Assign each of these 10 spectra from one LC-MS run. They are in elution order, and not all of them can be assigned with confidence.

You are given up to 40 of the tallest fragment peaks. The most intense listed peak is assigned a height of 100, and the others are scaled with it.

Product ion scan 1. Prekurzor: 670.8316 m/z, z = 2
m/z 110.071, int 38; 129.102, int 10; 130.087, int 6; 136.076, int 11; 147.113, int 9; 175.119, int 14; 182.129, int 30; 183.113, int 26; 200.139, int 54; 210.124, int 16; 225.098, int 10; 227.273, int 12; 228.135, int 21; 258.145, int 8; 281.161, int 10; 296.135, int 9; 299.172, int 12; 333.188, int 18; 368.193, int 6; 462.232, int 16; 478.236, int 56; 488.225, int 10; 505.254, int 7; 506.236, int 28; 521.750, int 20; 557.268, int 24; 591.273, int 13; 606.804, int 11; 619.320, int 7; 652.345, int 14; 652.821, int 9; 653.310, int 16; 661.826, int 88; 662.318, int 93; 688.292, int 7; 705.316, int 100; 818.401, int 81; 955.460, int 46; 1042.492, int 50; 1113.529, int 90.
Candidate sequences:
#1 QVASHINEETGR, probability 0.99
Cleavages seen: 10 of 11
Order not shown by the fragments: T10-G11
Ions assigned: 175.119 (y1), 333.188 (y3), 462.232 (y4), 591.273 (y5), 705.316 (y6), 818.401 (y7), 955.460 (y8), 478.236 (y8++), 1042.492 (y9), 521.750 (y9++), 1113.529 (y10), 557.268 (y10++), 606.804 (y11++), 228.135 (b2), 299.172 (b3), 688.292 (y6-NH3), 210.124 (b2-H2O), 281.161 (b3-H2O), 368.193 (b4-H2O), 505.254 (b5-H2O), 506.236 (b5-NH3), 619.320 (b6-NH3), 200.139 (a2), 661.826 (prec-H2O++), 662.318 (prec-NH3++), 225.098 (internal-SH), 258.145 (internal-VAS), 296.135 (internal-ASH), 110.071 (imm. H)

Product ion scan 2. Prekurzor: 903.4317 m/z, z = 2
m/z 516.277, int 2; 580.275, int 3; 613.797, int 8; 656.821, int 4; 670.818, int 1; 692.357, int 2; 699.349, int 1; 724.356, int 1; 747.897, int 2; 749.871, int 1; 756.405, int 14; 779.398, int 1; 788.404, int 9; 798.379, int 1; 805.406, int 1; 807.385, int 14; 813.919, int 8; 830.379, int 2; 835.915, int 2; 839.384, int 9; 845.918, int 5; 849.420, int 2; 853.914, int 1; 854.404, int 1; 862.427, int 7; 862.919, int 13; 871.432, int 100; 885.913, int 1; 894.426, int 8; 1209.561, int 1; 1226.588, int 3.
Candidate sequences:
#1 DDAARANQRLDNM(ox)ATK, probability 0.90
Cleavages seen: 5 of 15
Order not shown by the fragments: A3-D11, M13-T15
Ions assigned: 580.275 (y5), 788.404 (y14++), 845.918 (y15++), 1226.588 (b11), 613.797 (b11++), 670.818 (b12++), 830.379 (b15++), 516.277 (y5-CH4SO), 756.405 (y14-CH4SO++), 779.398 (y14-H2O++), 813.919 (y15-CH4SO++), 1209.561 (b11-NH3), 871.432 (prec-CH4SO++), 894.426 (prec-H2O++)

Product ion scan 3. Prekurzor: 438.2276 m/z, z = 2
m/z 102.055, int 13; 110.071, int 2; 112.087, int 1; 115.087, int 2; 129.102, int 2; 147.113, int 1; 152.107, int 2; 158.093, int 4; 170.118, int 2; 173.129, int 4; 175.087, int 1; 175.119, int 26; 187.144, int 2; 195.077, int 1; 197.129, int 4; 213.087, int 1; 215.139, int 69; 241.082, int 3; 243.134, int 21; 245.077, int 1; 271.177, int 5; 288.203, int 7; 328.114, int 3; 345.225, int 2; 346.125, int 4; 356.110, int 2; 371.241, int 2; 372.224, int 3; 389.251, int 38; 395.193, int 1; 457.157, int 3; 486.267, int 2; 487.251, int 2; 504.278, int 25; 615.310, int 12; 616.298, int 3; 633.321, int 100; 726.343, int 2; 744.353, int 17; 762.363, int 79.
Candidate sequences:
#1 LEEDTLR, probability 0.98
Cleavages seen: 6 of 6
Order not shown by the fragments: none
Ions assigned: 175.119 (y1), 288.203 (y2), 389.251 (y3), 504.278 (y4), 633.321 (y5), 762.363 (y6), 243.134 (b2), 158.093 (y1-NH3), 271.177 (y2-NH3), 371.241 (y3-H2O), 372.224 (y3-NH3), 486.267 (y4-H2O), 487.251 (y4-NH3), 615.310 (y5-H2O), 616.298 (y5-NH3), 744.353 (y6-H2O), 215.139 (a2), 245.077 (internal-ED), 328.114 (internal-EDT-H2O), 346.125 (internal-EDT), 102.055 (imm. E), 112.087 (imm. R-NH3)

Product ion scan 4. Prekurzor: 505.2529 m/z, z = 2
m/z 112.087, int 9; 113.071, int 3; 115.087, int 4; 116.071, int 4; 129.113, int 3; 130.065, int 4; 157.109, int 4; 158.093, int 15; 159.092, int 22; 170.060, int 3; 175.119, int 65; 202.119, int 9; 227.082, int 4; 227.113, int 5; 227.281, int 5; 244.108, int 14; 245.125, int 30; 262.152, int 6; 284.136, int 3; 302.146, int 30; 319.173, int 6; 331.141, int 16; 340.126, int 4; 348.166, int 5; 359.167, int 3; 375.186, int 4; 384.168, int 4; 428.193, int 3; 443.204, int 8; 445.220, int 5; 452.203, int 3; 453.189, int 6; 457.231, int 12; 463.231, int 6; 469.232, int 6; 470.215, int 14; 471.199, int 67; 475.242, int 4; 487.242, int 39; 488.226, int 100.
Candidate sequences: no confident match

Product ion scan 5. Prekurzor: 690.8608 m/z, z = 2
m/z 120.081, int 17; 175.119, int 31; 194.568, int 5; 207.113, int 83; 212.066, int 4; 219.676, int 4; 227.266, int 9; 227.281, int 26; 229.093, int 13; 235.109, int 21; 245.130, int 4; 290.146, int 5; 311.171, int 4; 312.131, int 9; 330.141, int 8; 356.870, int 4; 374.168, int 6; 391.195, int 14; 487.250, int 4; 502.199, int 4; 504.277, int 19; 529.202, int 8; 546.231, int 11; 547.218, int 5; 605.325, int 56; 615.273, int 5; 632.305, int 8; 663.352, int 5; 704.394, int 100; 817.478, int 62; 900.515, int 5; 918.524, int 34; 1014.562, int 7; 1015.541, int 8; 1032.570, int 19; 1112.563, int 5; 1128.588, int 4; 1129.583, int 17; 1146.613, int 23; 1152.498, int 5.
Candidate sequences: no reliable match

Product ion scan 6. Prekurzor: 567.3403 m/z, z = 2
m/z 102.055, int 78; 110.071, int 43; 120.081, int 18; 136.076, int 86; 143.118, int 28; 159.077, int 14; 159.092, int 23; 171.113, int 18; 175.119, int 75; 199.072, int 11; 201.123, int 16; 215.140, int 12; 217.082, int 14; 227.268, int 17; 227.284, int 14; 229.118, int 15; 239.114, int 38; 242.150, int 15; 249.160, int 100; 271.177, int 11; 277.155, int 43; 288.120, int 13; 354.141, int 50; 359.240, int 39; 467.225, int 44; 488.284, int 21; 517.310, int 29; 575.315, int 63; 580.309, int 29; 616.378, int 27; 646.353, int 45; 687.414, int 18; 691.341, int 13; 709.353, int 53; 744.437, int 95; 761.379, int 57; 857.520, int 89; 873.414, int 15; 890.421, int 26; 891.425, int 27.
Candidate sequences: no reliable match
Seems to contain ions of: THDLLEVEDASEAIR [z=3] - 175.119 (y1), 239.114 (b2), 354.141 (b3), 359.240 (y3), 467.225 (b4), 488.284 (y4), 575.315 (y5), 580.309 (b5), 646.353 (y6), 709.353 (b6), 761.379 (y7), 890.421 (y8)

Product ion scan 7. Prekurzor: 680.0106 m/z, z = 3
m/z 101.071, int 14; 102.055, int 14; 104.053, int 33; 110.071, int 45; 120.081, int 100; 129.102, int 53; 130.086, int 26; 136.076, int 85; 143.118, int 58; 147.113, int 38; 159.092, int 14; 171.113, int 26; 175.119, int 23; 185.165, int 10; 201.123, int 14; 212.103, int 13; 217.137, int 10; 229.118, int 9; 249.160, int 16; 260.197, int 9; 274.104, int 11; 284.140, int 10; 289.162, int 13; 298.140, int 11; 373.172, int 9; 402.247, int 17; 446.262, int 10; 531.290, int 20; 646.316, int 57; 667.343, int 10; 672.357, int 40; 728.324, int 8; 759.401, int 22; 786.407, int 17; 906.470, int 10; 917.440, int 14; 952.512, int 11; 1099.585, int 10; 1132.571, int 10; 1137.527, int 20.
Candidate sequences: no peptide assigned

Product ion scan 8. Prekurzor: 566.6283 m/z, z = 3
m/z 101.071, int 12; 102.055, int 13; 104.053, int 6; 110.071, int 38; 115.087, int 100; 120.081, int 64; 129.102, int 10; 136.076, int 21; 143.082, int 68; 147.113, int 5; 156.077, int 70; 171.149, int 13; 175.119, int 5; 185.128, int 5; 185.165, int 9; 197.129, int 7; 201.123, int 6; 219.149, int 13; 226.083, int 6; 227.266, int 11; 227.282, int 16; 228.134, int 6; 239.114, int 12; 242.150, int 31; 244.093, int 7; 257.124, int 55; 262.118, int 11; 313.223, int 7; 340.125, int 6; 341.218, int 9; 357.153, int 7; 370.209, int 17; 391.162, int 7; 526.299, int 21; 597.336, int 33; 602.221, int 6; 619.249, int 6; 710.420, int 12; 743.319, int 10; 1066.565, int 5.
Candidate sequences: none found

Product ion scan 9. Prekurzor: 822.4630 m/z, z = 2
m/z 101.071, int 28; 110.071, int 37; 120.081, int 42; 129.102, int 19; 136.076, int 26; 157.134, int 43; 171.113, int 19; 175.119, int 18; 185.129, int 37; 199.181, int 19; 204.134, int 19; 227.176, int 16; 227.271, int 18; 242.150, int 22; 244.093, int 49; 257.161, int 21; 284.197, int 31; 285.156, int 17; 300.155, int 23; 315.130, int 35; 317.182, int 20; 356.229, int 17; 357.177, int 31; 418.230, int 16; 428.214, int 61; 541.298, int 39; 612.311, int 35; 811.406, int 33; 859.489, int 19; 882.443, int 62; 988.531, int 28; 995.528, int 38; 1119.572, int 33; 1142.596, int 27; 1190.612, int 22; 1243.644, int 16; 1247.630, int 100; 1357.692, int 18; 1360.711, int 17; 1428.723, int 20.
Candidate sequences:
#1 IGIIGAMEEEVTLLR, probability 0.90
Cleavages seen: 8 of 14
Order not shown by the fragments: I1-G2, E9-L14
Ions assigned: 175.119 (y1), 859.489 (y7), 988.531 (y8), 1119.572 (y9), 1190.612 (y10), 1247.630 (y11), 1360.711 (y12), 171.113 (b2), 284.197 (b3), 242.150 (internal-IGA)
Probable co-eluting peptide: IADQLIVGGGIANTFIAAQGHDVGK [z=3] - 185.129 (b2), 204.134 (y2), 300.155 (b3), 418.230 (y4), 428.214 (b4), 541.298 (b5), 612.311 (y6), 811.406 (y8), 882.443 (y9), 995.528 (y10), 1142.596 (y11), 1243.644 (y12), 1357.692 (y13), 1428.723 (y14)

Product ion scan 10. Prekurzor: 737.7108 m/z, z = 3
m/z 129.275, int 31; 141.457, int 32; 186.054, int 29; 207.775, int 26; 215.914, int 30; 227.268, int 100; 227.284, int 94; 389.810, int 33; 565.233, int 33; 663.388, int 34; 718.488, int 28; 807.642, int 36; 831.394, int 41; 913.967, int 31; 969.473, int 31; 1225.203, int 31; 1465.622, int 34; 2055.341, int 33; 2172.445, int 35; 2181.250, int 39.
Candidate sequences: unassigned

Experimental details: For digestion, trypsin was used. Dissociation method: HCD.